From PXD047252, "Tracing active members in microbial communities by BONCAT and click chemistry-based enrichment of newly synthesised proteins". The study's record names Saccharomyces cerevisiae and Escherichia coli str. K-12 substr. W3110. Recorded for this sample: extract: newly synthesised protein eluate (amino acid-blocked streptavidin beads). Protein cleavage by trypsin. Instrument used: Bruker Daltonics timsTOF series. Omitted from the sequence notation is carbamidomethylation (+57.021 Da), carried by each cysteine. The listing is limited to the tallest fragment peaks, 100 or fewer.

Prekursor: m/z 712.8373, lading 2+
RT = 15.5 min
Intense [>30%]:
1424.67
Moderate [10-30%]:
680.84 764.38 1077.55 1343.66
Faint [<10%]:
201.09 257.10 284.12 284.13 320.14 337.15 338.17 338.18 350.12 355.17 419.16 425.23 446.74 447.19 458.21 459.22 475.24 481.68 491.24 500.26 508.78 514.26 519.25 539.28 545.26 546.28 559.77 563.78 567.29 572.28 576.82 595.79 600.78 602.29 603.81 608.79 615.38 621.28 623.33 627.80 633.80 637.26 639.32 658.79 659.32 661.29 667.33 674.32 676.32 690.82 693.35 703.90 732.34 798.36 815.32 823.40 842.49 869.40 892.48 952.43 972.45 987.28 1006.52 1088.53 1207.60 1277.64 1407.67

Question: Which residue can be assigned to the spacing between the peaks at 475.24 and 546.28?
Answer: Taking the difference yields 71.04, in agreement with alanine (A), residue mass 71.04.

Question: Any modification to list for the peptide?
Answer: Yes: oxidation on M1.

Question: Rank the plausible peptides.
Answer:
1. M[+15.9949]AEANKAFAHYR	confident, 99%

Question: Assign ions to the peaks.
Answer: 338.18: y2, 475.24: y3, 546.28: y4, 693.35: y5, 764.38: y6, 892.48: y7, 446.74: y7++, 1006.52: y8, 1077.55: y9, 539.28: y9++, 603.81: y10++, 1277.64: y11, 639.32: y11++, 419.16: b4, 661.29: b6, 732.34: b7, 458.21: y3-NH3, 676.32: y5-NH3, 284.12: b3-CH4SO, 680.84: precursor-CH4SO++, 1424.67: precursor

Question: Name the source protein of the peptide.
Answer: Small ribosomal subunit protein uS7 (rpsG, P66607, Escherichia coli), residues 144 to 155.